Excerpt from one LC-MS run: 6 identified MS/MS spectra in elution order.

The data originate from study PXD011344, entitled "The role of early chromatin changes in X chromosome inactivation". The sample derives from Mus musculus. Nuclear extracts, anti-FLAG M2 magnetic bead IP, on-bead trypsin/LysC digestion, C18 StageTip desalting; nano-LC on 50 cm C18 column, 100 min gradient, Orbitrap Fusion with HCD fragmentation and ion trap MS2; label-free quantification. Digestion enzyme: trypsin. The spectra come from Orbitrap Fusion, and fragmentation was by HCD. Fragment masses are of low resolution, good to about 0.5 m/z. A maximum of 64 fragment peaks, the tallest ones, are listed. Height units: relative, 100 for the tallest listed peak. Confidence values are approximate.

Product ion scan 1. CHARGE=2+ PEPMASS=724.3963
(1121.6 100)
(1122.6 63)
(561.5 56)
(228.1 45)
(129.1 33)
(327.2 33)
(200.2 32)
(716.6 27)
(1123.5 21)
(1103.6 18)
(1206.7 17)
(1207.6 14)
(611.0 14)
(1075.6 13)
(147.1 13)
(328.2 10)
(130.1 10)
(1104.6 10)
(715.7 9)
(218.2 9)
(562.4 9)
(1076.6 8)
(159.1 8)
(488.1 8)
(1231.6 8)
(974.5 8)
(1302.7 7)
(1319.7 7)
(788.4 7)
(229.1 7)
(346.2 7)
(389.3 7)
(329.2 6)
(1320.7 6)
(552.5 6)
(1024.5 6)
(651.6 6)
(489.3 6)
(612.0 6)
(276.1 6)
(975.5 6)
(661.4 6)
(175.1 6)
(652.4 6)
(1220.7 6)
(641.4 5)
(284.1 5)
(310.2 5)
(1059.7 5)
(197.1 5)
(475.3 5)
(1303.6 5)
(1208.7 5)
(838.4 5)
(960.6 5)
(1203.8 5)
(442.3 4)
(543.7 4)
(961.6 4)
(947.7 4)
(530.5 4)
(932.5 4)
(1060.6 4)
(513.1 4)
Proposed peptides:
#1 KIMGGSGTEVVLEK	90%
Backbone bonds with an ion: 8 of 13
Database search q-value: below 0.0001
Observed mass: 1446.778 Da
Stretches of unproven order: G4-T8, E9-V10
What each peak is: 129.1 y1-H2O, 147.1 y1, 276.1 y2, 389.3 y3, 715.7 parent-H2O(2+), 716.6 y6, 932.5 a10, 960.6 b10, 1059.7 b11, 1060.6 b11 iso1, 1075.6 y11, 1076.6 y11 iso1, 1206.7 y12, 1207.6 y12 iso1, 1302.7 y13-NH3, 1303.6 y13-NH3 iso1, 1319.7 y13, 1320.7 y13 iso1

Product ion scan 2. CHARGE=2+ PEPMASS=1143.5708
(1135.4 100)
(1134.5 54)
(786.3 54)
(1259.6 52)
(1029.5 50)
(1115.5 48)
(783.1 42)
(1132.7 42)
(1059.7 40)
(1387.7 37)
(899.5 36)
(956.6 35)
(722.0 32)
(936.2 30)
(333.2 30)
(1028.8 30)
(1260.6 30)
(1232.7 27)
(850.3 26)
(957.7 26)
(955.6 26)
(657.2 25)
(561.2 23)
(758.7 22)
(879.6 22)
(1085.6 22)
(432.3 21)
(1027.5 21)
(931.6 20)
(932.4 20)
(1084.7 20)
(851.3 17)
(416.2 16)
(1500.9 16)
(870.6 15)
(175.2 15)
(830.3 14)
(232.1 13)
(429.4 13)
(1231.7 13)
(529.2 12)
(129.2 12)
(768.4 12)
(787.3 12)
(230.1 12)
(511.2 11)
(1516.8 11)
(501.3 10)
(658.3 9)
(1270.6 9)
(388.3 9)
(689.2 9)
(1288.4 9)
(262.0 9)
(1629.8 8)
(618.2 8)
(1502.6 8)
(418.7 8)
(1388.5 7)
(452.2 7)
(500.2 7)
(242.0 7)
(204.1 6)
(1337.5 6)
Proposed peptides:
#1 TQGELKELQAEQQNQEVTGR	99%
Backbone bonds with an ion: 15 of 19
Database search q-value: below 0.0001
Observed mass: 2285.127 Da
Stretches of unproven order: T1-Q2, G3-E4, A10-E11, Q13-N14
What each peak is: 175.2 y1, 230.1 b2, 232.1 y2, 333.2 y3, 388.3 a4, 416.2 b4, 432.3 y4, 501.3 a5, 511.2 b5-H2O, 529.2 b5, 561.2 y5, 657.2 b6, 658.3 b6 iso1, 689.2 y6, 768.4 b7-H2O, 786.3 b7, 787.3 b7 iso1, 870.6 y15-H2O(2+), 879.6 y15(2+), 899.5 b8, 931.6 y8, 936.2 y16(2+), 1027.5 b9, 1028.8 y18(2+), 1059.7 y9, 1134.5 parent-H2O(2+), 1135.4 parent-NH3(2+), 1259.6 y11, 1260.6 y11 iso1, 1337.5 b12-H2O, 1387.7 y12, 1500.9 y13, 1629.8 y14

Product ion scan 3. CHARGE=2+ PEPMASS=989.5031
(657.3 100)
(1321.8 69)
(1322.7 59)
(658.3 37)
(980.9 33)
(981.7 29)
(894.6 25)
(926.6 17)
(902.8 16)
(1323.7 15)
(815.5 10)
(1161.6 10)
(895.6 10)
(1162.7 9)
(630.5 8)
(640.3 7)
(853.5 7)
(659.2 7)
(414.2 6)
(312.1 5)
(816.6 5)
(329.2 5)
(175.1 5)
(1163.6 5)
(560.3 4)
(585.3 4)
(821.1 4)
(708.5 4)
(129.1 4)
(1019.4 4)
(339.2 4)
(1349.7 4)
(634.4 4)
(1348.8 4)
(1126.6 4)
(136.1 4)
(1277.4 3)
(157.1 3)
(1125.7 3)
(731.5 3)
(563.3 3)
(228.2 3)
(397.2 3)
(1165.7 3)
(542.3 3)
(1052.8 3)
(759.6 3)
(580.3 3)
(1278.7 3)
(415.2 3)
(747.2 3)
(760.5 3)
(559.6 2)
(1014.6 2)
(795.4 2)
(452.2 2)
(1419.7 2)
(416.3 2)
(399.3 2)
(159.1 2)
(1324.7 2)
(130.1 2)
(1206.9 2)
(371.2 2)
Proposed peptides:
#1 RAGEQDPVPTPAELTSPGR	99%
Backbone bonds with an ion: 9 of 18
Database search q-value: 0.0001
Observed mass: 1976.992 Da
Stretches of unproven order: R1-A2, G3-E4, P7-V8, P9-A12, L14-S16, P17-G18
What each peak is: 129.1 a1, 157.1 y1-H2O, 175.1 y1, 228.2 b2, 312.1 y3-NH3, 329.2 y3, 397.2 b4-NH3, 399.3 y4-NH3, 414.2 b4, 542.3 b5, 563.3 y11(2+), 630.5 y6, 640.3 b6-NH3, 657.3 b6, 658.3 b6 iso1, 759.6 y7, 853.5 b8, 902.8 b18(2+) or y18-H2O(2+), 980.9 parent-H2O(2+), 1125.7 y11, 1321.8 y13, 1322.7 y13 iso1, 1348.8 b13, 1349.7 b13 iso1, 1419.7 y14-NH3

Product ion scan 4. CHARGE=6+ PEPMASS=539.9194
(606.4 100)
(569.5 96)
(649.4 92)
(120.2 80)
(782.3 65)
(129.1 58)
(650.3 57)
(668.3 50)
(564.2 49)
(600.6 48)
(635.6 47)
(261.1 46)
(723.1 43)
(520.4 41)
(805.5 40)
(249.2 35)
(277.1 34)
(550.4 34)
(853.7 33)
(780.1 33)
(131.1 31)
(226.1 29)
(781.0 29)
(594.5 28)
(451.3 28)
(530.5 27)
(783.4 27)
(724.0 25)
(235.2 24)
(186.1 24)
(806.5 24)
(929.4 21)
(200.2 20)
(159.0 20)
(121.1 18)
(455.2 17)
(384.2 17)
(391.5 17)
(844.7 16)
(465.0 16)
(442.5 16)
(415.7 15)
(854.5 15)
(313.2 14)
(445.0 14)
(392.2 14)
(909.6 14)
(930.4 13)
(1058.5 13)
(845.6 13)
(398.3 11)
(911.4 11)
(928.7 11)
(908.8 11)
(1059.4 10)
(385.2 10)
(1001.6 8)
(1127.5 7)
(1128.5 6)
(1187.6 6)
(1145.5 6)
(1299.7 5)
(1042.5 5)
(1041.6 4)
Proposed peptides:
#1 FEKDFDFESANAQFNKEEIDREFHNK	99%
Backbone bonds with an ion: 12 of 25
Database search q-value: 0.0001
Observed mass: 3233.473 Da
Stretches of unproven order: F1-E2, K3-D4, F5-D6, E8-S9, A10-Q13, K16-E17, E18-D20, R21-F23, N25-K26
What each peak is: 120.2 imm(F), 129.1 y1-H2O, 131.1 y2(2+), 249.2 a2, 261.1 y2, 277.1 b2, 398.3 y3, 415.7 y6(2+), 520.4 b4, 569.5 y13(3+), 594.5 y9(2+), 649.4 b5-H2O, 723.1 y11(2+), 780.1 y12(2+), 782.3 b6, 783.4 b6 iso1, 853.7 y13(2+), 911.4 b7-H2O, 929.4 b7, 930.4 b7 iso1, 1058.5 y8 or b8, 1127.5 b9-H2O, 1145.5 b9, 1187.6 y9, 1299.7 y10-NH3

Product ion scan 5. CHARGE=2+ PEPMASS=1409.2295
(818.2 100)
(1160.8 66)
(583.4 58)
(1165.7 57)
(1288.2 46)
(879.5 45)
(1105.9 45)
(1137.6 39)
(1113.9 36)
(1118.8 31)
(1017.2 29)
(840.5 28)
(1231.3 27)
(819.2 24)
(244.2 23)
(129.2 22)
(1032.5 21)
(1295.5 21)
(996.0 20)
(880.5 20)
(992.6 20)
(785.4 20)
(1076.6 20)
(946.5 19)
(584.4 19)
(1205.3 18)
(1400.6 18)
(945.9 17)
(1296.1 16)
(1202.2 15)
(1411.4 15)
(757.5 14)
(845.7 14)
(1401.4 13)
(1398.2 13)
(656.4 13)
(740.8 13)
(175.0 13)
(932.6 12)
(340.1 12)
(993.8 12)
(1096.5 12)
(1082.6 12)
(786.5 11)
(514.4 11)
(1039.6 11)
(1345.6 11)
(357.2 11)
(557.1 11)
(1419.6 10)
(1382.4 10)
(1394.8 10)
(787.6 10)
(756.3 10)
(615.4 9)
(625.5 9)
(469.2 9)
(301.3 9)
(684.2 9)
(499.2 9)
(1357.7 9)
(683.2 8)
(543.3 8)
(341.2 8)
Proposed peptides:
#1 IDQGLEEPGKEPKEAGALDSGIPELPK	90%
Backbone bonds with an ion: 6 of 26
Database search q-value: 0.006
Observed mass: 2816.444 Da
Stretches of unproven order: I1-D2, Q3-E6, P8-D19, S20-I22, P23-L25, P26-K27
What each peak is: 129.2 y1-H2O, 244.2 y2, 340.1 b3-NH3 or y3-NH3, 357.2 b3 or y3, 499.2 a5, 583.4 y5, 584.4 y5 iso1, 656.4 b6, 757.5 a7, 785.4 b7, 786.5 b7 iso1, 840.5 y8, 1017.2 y20(2+), 1039.6 a10, 1231.3 y24(2+) or b24(2+), 1295.5 y25(2+)

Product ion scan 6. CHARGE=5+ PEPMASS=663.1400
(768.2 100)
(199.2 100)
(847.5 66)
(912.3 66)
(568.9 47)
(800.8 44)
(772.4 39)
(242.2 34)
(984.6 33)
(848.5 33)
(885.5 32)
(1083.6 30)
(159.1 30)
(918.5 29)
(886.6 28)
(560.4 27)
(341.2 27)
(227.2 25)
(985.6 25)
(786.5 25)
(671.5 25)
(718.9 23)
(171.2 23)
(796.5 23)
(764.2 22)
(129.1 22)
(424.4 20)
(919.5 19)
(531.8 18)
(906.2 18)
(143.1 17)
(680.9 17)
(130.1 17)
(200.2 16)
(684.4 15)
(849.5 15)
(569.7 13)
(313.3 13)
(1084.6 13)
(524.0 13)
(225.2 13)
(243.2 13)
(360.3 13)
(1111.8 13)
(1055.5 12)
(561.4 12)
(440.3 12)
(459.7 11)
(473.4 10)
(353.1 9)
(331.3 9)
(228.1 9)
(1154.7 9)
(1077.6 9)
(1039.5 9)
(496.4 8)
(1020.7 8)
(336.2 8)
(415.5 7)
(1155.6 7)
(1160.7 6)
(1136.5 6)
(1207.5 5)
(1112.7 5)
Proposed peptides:
#1 LIQSHPESAEDLKEKCTELNQAWTSLGKR	90%
Backbone bonds with an ion: 10 of 28
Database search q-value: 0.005
Observed mass: 3310.664 Da
Stretches of unproven order: Q3-D11, L12-L19, G27-R29
What each peak is: 159.1 imm(W), 199.2 a2, 227.2 b2, 331.3 y6(2+), 360.3 y3, 415.5 y7-H2O(2+), 424.4 y7(2+) or b4-H2O, 459.7 y8(2+), 473.4 y4, 524.0 y9(2+), 560.4 y5, 847.5 y7, 848.5 y7 iso1, 918.5 y8, 919.5 y8 iso1, 1160.7 y10, 1207.5 b11